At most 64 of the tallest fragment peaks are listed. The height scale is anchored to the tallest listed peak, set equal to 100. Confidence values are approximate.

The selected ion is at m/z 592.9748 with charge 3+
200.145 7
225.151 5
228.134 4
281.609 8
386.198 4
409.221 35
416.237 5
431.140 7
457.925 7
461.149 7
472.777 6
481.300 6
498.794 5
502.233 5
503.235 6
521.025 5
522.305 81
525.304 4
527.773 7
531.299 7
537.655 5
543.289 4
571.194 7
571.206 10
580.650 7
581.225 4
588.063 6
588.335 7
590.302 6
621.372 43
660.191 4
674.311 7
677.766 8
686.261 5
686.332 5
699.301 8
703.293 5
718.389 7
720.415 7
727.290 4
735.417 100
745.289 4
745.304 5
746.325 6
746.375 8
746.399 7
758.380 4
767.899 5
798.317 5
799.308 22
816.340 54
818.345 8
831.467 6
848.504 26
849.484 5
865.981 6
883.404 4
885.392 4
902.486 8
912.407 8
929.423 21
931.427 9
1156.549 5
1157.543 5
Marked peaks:
- y(3), 409.221
- y(4), 522.305
- y(5), 621.372
- y(6), 735.417
- y(7), 848.504
- y(8)^2, 481.300
- b(2), 228.134
- b(4), 386.198
- b(7), 745.304
- b(8), 816.340
- b(9), 929.423
- b(11), 1156.549
- y(6)-NH3, 718.389
- y(7)-NH3, 831.467
- y(7)-NH3^2, 416.237
- y(8)-NH3^2, 472.777
- b(7)-H2O, 727.290
- b(8)-H2O, 798.317
- DEDA internal, 431.140
- TDED internal, 461.149
- b(11) 13C, 1157.543
Likeliest peptide: [Carbamidomethyl]-GLGTDEDAIINVLAYR, probability 45% or none of these, probability 55%
Observed mass: 1775.903 Da

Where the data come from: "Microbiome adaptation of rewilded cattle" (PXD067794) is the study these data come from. Species of origin: Bos taurus. The study examines the gut microbiome of a herd of rewilded cattle foraging on forest plants, grasses and seaweeds, using metagenomics, metaproteomics and plant DNA sequencing. Faecal samples from one collection period were analysed by metaproteomics to see which forages are digested and how microbial functions look. Experimental condition: material: feces; setting: rewilded free-ranging herd, forest and coastal foraging; extract: microbial cell protein, in-gel tryptic digest. The digestion used trypsin. Spectra from timsTOF Pro.